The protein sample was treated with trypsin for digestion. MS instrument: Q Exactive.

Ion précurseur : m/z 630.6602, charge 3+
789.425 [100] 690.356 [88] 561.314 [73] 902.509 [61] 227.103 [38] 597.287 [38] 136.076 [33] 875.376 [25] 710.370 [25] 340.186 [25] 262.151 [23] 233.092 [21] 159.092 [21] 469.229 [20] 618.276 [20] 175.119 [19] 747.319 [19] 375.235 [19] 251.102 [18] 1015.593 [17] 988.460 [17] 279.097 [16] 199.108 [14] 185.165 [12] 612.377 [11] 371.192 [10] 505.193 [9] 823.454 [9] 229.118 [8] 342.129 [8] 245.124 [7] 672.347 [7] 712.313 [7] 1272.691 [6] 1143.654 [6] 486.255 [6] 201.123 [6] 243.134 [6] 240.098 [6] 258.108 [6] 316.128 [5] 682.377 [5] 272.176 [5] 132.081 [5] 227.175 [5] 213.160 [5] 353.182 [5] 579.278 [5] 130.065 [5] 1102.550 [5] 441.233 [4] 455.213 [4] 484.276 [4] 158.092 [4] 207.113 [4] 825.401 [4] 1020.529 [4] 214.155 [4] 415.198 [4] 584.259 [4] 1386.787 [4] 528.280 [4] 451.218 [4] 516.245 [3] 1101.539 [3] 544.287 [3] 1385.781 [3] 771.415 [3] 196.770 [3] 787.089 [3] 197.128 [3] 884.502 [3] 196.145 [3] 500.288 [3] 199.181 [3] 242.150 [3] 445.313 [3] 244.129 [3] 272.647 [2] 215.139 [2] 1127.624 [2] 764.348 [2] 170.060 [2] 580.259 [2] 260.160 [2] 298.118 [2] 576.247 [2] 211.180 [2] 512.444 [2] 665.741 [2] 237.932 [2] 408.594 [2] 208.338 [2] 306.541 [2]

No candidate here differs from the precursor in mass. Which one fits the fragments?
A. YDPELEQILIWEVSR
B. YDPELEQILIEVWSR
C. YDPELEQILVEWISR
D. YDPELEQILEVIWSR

Pick C, YDPELEQILVEWISR. Per candidate, the matched b and y ions number 15 for A, 15 for B, 18 for C and 16 for D.

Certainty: 0.99
Fragment matches: 136.076 = immonium Y | 158.092 = y1-NH3 | 159.092 = immonium W | 175.119 = y1 | 185.165 = int(LV-CO) | 199.108 = int(PE-CO) | 199.181 = int(IL-CO) | 201.123 = int(IS) | 213.160 = int(LV) | 214.155 = int(QI-CO) | 215.139 = int(EL-CO) | 227.103 = int(PE) | 227.175 = int(IL) | 229.118 = int(VE) | 240.098 = int(EQ-H2O) | 242.150 = int(QI) | 243.134 = int(EL) | 245.124 = y2-NH3 | 251.102 = a2 | 258.108 = int(EQ) | 262.151 = y2 | 272.647 = y4-NH3++ | 279.097 = b2 | 298.118 = int(EW-H2O) | 316.128 = int(EW) | 340.186 = int(PEL) | 342.129 = int(DPE) | 353.182 = int(LEQ-H2O) | 371.192 = int(LEQ) | 375.235 = y3 | 415.198 = int(VEW) | 455.213 = int(DPEL) | 469.229 = int(PELE) | 484.276 = int(LEQI) | 505.193 = b4 | 516.245 = int(EWIS) | 528.280 = int(LVEW) | 544.287 = y4-NH3 | 561.314 = y4 | 597.287 = int(PELEQ) | 618.276 = b5 | 672.347 = y5-H2O | 690.356 = y5 | 710.370 = int(PELEQI) | 747.319 = b6 | 771.415 = y6-H2O | 789.425 = y6 | 875.376 = b7 | 884.502 = y7-H2O | 902.509 = y7 | 988.460 = b8 | 1015.593 = y8 | 1101.539 = b9 | 1102.550 = b9 isotope | 1143.654 = y9 | 1272.691 = y10 | 1385.781 = y11 | 1386.787 = y11 isotope